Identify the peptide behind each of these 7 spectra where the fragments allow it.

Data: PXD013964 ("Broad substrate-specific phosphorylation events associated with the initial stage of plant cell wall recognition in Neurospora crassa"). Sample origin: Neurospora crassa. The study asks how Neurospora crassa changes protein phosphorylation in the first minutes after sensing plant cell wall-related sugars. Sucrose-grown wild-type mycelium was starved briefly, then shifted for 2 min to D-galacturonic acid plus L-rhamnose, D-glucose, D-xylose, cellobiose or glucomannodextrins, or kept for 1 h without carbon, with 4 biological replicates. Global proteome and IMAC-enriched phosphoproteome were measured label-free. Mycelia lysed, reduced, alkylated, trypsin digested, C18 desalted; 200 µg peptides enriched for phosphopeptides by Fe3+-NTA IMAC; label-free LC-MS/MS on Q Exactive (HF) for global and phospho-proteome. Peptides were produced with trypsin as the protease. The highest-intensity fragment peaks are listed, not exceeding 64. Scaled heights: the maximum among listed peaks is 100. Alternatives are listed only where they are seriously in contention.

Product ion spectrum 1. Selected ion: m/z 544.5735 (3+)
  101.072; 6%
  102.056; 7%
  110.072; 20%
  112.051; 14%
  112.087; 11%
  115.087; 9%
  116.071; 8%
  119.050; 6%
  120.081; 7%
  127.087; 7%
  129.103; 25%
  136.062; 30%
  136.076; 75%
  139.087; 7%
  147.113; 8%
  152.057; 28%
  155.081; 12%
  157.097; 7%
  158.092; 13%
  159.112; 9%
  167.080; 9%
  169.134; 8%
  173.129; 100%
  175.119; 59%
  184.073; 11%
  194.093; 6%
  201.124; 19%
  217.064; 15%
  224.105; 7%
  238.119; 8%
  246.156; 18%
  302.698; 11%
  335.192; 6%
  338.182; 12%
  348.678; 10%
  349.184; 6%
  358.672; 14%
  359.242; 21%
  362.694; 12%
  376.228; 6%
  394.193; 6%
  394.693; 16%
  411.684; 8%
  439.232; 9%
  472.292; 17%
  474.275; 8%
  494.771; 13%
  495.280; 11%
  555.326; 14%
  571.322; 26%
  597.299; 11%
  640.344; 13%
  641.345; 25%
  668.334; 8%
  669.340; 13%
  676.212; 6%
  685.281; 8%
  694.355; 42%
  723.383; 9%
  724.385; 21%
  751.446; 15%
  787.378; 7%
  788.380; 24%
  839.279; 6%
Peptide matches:
1. VGDGSVST(ph)PVT(ph)PISR (confidence 50%)
2. VGDGSVS(ph)TPVT(ph)PISR (confidence 25%)
3. VGDGS(ph)VSTPVT(ph)PISR (confidence 15%)
Positional isomers that this scan does not fully resolve.
Source protein: DIL and Ankyrin domain-containing protein (NCU01817, Q1K534); Protein's organism: Neurospora crassa
Peak annotations, assuming the first:
y1	175.12
y4	472.29
b2	157.10
y1-17	158.09
y5-98	555.33
y7-98	751.45
y7-98^2	376.23
b2-18	139.09
a2	129.10
imm(R-17)	112.09

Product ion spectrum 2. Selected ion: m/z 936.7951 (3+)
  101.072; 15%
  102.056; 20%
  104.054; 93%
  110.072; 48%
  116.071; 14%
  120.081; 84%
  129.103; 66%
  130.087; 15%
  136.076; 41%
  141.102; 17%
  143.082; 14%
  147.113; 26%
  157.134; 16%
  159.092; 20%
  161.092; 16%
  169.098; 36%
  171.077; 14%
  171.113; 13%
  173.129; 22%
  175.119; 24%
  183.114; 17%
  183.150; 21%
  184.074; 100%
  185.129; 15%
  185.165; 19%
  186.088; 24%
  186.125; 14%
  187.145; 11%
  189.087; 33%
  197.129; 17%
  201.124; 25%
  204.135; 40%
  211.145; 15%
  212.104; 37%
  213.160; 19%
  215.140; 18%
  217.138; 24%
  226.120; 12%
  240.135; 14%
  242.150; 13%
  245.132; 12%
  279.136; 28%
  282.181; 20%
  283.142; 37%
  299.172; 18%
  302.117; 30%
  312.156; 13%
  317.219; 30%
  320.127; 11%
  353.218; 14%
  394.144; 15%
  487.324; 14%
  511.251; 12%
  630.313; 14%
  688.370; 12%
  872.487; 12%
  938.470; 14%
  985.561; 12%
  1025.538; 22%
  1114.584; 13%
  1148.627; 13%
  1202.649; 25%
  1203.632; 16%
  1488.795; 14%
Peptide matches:
1. TSMFDPNALTGDKLDPMASTLDAVLGK (confidence 90%)
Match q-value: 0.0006; Source protein: Vacuolar protein sorting-associated protein 51 homolog (NCU06084, Q7S488); Protein's organism: Neurospora crassa
Peak annotations:
y1	147.11
y2	204.14
y3	317.22
y5	487.32
y12	1202.65
b2	189.09
b3	320.13
y1-18	129.10
y1-17	130.09
y2-18	186.13
b2-18	171.08
b3-18	302.12
a2	161.09
int(PNA)	283.14
int(NAL)	299.17
int(MFD)	394.14
imm(M)	104.05
imm(F)	120.08

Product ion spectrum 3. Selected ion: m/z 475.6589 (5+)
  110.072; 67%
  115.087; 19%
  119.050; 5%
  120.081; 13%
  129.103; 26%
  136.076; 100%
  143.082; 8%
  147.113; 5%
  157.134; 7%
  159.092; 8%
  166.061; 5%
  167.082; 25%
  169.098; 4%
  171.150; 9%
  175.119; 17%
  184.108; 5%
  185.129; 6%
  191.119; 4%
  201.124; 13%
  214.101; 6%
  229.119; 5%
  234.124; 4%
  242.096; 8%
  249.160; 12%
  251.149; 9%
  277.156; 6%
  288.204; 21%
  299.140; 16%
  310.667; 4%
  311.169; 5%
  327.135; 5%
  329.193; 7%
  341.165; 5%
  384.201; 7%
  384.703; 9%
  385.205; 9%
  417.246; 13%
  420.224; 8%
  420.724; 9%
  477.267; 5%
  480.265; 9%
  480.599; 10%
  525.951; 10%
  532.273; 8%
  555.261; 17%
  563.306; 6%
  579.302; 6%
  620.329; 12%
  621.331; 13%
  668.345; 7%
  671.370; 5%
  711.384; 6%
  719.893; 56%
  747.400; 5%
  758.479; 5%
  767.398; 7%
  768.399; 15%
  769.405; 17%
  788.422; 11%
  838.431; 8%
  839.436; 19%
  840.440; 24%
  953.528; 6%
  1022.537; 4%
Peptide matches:
1. QMVVDILHPNRPNISKDELR (confidence 90%)
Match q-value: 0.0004; Source protein: 40S ribosomal protein S24 (NCU07182, Q1K5V9); Protein's organism: Neurospora crassa
Peak annotations:
y1	175.12
y2	288.20
y3	417.25
y4	532.27
y6	747.40
y11^2	671.37
y12^2	719.89
y12^3	480.27
y13^2	788.42
y13^3	525.95
y12-17^2	711.38
b2-18	242.10
b3-18	341.17
b5-18	555.26
b6-18	668.35
int(PNRPN)	579.30
imm(H)	110.07
y12^3 13C	480.60

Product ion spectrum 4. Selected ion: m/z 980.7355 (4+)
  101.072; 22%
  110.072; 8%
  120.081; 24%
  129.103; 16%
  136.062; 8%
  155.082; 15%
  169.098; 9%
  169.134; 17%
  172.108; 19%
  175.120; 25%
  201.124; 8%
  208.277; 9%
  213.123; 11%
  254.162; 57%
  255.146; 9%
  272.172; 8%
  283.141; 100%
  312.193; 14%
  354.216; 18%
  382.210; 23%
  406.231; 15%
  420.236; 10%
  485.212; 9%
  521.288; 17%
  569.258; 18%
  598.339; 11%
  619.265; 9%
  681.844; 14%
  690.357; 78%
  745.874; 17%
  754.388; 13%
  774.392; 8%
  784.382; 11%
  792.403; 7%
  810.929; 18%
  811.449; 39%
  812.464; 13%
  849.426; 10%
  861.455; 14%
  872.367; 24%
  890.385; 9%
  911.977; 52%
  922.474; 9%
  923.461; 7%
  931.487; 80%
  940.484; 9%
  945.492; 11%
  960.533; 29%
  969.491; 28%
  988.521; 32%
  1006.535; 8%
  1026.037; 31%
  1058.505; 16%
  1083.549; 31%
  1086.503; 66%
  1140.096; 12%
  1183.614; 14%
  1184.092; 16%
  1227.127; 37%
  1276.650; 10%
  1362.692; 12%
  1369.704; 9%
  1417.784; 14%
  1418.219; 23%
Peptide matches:
1. RPPST(ph)PSSPVPGQVSSLDLDTTLQPPTASDGRPQPTR (confidence 50%)
2. RPPS(ph)TPSSPVPGQVSSLDLDTTLQPPTASDGRPQPTR (confidence 40%)
Positional isomers that this scan does not fully resolve.
Source protein: Uncharacterized protein (NCU08452, Q7SC58); Protein's organism: Neurospora crassa
Peak annotations, assuming the first:
y1	175.12
y5	598.34
y7	811.45
y7^2	406.23
y13^2	690.36
y14^2	754.39
y15^2	810.93
y16^2	861.46
y17^2	911.98
y18^2	969.49
y19^2	1026.04
y20^2	1083.55
y21^2	1140.10
y22^2	1183.61
y23^2	1227.13
y24^2	1276.65
y27^3	945.49
b2	254.16
b5	619.27
b8	890.39
b10	1086.50
y13-17	1362.69
y13-17^2	681.84
y14-17^2	745.87
b4-18	420.24
b5-98	521.29
b8-98	792.40
b8-18	872.37
b9-18^2	485.21
b10-98	988.52
a10	1058.51
int(PG)	155.08
int(SL)	201.12
int(PGQ)	283.14
int(VPGQ)	382.21
int(PPTASD)	569.26
imm(Q)	101.07

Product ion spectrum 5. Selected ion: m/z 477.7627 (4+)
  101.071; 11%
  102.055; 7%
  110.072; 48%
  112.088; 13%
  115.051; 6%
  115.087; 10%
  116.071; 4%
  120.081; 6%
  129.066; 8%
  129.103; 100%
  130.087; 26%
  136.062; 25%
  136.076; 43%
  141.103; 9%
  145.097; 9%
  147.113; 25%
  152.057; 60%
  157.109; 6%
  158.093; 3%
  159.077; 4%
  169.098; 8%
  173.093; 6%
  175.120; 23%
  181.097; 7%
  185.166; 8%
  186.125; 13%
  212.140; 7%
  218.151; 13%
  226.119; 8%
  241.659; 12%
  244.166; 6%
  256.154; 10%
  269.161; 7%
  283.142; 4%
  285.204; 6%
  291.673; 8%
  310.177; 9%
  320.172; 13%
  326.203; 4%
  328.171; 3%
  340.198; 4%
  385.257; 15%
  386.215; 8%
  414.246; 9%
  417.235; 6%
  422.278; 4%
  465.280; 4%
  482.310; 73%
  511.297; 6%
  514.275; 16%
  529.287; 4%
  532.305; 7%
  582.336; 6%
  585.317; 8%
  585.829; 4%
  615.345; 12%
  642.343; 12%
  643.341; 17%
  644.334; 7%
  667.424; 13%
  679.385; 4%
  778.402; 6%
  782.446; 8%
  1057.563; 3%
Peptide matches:
1. RKEPPATASSTDGKPPLR (confidence 98%)
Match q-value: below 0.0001; Source protein: non-specific serine/threonine protein kinase (stk-31, Q7S6A6); Protein's organism: Neurospora crassa
Peak annotations:
y1	175.12
y3	385.26
y4	482.31
y4^2	241.66
y6	667.42
y7	782.45
y10	1057.56
y10^2	529.29
b2	285.20
b3	414.25
b4	511.30
b4^2	256.15
b6	679.39
b6^2	340.20
y1-18	157.11
y1-17	158.09
y4-17	465.28
y13-17^2	642.34
b8-18^2	417.24
imm(E)	102.06
imm(R-17)	112.09

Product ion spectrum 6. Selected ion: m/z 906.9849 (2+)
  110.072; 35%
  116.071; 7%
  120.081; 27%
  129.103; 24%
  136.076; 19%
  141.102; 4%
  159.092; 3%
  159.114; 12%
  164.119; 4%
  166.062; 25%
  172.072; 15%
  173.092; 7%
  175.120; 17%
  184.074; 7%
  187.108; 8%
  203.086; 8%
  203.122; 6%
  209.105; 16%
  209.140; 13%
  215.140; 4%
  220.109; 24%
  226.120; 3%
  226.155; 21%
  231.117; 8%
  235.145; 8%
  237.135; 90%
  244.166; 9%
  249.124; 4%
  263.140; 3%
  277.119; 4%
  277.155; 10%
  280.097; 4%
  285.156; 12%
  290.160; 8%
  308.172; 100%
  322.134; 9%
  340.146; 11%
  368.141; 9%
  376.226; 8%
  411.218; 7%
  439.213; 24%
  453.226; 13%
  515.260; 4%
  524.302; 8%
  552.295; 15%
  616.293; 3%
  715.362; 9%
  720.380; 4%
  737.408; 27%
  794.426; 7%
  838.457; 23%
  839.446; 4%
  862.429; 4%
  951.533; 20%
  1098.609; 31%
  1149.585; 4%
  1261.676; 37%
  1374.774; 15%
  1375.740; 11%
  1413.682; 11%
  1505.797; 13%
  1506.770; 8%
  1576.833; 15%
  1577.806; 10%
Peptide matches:
1. VHAMLYFITPTGHGLR (confidence 99%)
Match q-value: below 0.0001; Source protein: Neuronal-specific septin-3 (NCU02464, Q7RW14); Protein's organism: Neurospora crassa
Peak annotations:
y1	175.12
y7	737.41
y8	838.46
y9	951.53
y10	1098.61
y11	1261.68
y13	1505.80
y14	1576.83
b2	237.14
b3	308.17
b4	439.21
b5	552.30
b6	715.36
b7	862.43
y7-17	720.38
y8-17^2	411.22
b3-18	290.16
a2	209.14
a5	524.30
int(AM)	203.09
int(HA)	209.11
int(IT)	215.14
int(LY)	277.16
int(HAM)	340.15
int(HAML)	453.23
imm(H)	110.07
imm(F)	120.08
imm(Y)	136.08

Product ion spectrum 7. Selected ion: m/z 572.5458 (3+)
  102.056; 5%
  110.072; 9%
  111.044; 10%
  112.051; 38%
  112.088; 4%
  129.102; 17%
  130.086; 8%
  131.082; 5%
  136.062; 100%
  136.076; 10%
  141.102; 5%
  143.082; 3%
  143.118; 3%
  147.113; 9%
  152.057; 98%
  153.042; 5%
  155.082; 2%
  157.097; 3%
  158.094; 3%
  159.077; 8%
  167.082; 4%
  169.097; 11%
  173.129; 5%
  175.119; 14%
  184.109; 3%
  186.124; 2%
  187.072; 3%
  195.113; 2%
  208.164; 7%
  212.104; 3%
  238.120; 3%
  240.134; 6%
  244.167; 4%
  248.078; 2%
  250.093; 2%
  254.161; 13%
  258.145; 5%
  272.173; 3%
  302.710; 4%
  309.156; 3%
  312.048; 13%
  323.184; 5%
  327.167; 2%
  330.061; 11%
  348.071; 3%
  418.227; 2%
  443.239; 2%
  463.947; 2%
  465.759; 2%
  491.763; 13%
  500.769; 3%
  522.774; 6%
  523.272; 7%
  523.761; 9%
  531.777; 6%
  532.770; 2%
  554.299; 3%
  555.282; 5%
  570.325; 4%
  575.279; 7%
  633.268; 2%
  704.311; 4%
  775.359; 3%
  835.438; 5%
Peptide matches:
1. S(ph)M(ox)TTGDDHAEPESSR (confidence 50%)
2. SM(ox)T(ph)TGDDHAEPESSR (confidence 25%)
3. SM(ox)TT(ph)GDDHAEPESSR (confidence 20%)
Positional isomers that this scan does not fully resolve.
Source protein: GTPase FZO1 (uvs-5, Q7RXS3); Protein's organism: Neurospora crassa
Peak annotations, assuming the first:
y1	175.12
y5	575.28
y6	704.31
y7	775.36
y1-17	158.09
imm(E)	102.06
imm(H)	110.07
imm(R-17)	112.09